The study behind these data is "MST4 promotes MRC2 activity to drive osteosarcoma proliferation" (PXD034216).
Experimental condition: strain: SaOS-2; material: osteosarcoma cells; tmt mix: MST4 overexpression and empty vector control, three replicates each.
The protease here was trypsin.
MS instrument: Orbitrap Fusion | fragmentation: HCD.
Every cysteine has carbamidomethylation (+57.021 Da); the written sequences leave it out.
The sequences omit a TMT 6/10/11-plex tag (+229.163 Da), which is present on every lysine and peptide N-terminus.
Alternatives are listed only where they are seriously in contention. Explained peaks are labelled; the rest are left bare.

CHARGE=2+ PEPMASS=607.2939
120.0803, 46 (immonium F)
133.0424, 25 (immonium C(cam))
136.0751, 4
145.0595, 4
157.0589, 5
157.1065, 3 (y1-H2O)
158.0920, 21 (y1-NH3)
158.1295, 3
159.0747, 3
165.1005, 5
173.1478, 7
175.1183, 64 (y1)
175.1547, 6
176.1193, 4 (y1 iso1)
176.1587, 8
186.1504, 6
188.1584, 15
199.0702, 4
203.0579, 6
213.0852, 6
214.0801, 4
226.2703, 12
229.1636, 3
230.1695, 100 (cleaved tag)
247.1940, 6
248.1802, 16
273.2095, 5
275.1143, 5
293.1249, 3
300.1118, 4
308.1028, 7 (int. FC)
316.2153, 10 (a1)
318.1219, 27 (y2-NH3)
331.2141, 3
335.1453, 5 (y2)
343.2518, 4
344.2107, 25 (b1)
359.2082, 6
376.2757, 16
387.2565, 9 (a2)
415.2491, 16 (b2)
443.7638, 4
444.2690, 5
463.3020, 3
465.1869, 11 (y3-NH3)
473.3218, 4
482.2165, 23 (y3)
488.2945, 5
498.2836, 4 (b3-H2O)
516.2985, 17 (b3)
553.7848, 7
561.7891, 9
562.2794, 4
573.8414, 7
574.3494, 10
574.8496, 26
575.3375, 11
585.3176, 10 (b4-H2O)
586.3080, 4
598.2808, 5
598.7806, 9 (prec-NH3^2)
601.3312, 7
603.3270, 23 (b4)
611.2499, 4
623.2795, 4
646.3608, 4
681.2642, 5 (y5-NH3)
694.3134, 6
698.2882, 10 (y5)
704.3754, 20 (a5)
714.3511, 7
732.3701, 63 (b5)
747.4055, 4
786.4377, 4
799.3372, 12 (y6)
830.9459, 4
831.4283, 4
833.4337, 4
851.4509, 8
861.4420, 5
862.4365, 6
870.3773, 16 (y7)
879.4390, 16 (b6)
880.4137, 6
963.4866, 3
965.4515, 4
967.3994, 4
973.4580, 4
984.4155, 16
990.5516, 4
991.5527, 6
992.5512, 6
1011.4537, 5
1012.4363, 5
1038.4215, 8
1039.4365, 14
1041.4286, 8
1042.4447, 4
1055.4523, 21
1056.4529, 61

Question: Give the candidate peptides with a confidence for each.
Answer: NATSEFCR
Confidence: 0.99
Next best: none found

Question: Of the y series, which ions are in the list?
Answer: y1, y2, y3, y5, y6 and y7.